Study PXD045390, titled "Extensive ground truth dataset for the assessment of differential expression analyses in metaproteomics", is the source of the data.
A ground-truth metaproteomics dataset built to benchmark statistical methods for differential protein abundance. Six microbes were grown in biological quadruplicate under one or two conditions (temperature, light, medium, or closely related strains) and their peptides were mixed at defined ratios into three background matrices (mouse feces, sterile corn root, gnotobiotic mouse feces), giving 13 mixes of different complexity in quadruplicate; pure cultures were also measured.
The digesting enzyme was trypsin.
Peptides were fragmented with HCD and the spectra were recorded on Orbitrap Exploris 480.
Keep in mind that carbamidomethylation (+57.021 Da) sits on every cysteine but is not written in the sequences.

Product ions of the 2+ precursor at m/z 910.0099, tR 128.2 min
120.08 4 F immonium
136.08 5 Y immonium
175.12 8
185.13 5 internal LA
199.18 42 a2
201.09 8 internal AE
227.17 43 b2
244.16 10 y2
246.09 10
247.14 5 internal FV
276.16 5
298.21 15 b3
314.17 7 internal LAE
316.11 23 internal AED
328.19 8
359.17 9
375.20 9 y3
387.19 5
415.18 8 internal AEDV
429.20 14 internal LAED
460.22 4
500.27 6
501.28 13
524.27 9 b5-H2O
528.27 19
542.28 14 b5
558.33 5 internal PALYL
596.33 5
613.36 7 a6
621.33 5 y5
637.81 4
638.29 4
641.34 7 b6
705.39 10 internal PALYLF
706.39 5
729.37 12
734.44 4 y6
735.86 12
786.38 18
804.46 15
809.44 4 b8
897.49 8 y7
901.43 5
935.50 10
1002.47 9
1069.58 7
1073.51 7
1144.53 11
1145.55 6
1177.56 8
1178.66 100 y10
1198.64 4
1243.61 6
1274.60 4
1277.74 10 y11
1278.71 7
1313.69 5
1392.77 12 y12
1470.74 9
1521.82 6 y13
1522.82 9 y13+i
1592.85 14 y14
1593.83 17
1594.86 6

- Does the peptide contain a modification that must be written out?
  None.

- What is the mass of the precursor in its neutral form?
  It comes to 1818.005 Da, via (m/z − 1.00728) × 2.

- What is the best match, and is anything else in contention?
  {"ILAEDVPALYLFVMPK": "99%"}

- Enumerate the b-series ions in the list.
  b2, b3, b5, b6 and b8.

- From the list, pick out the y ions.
  y2, y3, y5, y6, y7, y10, y11, y12, y13 and y14.

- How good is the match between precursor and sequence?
  The theoretical value, m/z 910.0073, yields a relative error of +2.8 ppm.

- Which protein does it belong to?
  Solute-binding component of ABC transporter (RL0228, Q1MMT5, Rhizobium johnstonii), residues 465 to 480 (not unique: other genes encoding it, 19).